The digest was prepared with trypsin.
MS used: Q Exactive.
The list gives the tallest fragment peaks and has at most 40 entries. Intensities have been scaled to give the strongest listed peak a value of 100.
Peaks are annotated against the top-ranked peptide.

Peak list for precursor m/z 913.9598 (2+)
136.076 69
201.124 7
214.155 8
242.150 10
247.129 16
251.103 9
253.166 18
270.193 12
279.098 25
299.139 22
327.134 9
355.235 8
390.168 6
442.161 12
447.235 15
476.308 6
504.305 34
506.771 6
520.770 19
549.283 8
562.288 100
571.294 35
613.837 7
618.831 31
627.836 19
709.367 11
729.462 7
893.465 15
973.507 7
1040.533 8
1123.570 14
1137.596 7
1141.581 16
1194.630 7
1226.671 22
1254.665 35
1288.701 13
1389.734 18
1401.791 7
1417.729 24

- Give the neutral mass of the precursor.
  1825.905 Da [(m/z − 1.00728) × 2].

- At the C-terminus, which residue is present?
  That is leucine or isoleucine (L/I).

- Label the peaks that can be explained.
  {"immonium Y": 136.076, "y2": 247.129, "internal YD-CO": 251.103, "b2-NH3": 253.166, "b2": 270.193, "internal YD": 279.098, "internal YY-CO": 299.139, "internal YY": 327.134, "internal PYE": 390.168, "internal YYD": 442.161, "b7^2+": 447.235, "a4": 476.308, "b4": 504.305, "b8^2+": 520.770, "b9-H2O^2+": 562.288, "b9^2+": 571.294, "b10-H2O^2+": 618.831, "b10^2+": 627.836, "b11^2+": 709.367, "b7": 893.465, "b8": 1040.533, "b9-H2O": 1123.570, "b9": 1141.581, "a10": 1226.671, "b10": 1254.665, "a11": 1389.734, "b11": 1417.729}

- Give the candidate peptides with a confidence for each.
  LRPHPYEFTLYYDI (prob. 99%)
Looks chimeric with: QLILGDNLDTEKITASYHAGVLTLR (3+, m/z 914.50): b2 242.150, b3 355.235, y7 729.462, y12 1288.701, y13 1401.791